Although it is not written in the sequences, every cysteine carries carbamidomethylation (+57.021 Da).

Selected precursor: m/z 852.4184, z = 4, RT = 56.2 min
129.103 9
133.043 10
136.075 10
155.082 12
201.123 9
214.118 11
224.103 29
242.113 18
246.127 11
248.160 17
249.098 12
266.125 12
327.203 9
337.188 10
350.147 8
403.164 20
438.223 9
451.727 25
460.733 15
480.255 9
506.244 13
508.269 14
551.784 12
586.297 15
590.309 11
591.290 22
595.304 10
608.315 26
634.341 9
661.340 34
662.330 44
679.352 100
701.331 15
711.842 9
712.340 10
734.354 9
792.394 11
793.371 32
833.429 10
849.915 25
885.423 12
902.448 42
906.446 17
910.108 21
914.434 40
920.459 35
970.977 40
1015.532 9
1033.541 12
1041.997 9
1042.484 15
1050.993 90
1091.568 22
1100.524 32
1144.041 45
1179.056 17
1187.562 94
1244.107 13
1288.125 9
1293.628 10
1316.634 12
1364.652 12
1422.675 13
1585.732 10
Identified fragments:
248.160 y2
506.244 y4
634.341 y5
906.446 y8
1091.568 y10
1293.628 y12
1422.675 y13
711.842 y13²⁺
1585.732 y14
793.371 y14²⁺
849.915 y15²⁺
914.434 y16²⁺
970.977 y17²⁺
1050.993 y18²⁺
1100.524 y19²⁺
1144.041 y20²⁺
1187.562 y21²⁺
1244.107 y22²⁺
1364.652 y25²⁺
910.108 y25³⁺
266.125 b2
480.255 b4
608.315 b5
679.352 b6
833.429 b8
920.459 b9
460.733 b9²⁺
1033.541 b10
129.103 y1-H2O
1042.484 y18-NH3²⁺
249.098 b2-NH3
350.147 b3-NH3
590.309 b5-H2O
591.290 b5-NH3
661.340 b6-H2O
662.330 b6-NH3
902.448 b9-H2O
451.727 b9-H2O²⁺
1015.532 b10-H2O
508.269 b10-H2O²⁺
551.784 b11-H2O²⁺
595.304 b12-H2O²⁺
155.082 int PG
201.123 int SI
224.103 int PGS-H2O
242.113 int PGS
403.164 int CLE
133.043 Imm-C(cam)
136.075 Imm-Y
712.340 y13²⁺ M+1
Call: QHTLQAPGSISSVCLELYESDGKNSAKEETK
How sure: near certain
Mods: only the fixed ones; Formula: C143H232N40O54S; Calculated monoisotopic mass: 3405.6358 Da; Precursor mass error: +2.5 ppm; Intensity explained: 88%; Cleavages seen: 21 of 30; Source protein: Heat shock 70 kDa protein 14 (HSPA14, Q0VDF9); Measured neutral mass: 3405.644 Da; Order not fixed by the main ion series: Q1-H2, T3-L4, P7-G8, S20-D21, G22-K23, N24-A26, T30-K31

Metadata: The sample originates from Homo sapiens. Conditions of this sample: extract: whole proteome; method: triplex SILAC (light/medium/heavy), basic reversed-phase fractionation, Q Exactive; silac mix: light DMSO, medium lenalidomide 1 uM, heavy lenalidomide 10 uM; fraction: 05. Enzyme: trypsin. Frag. method: HCD.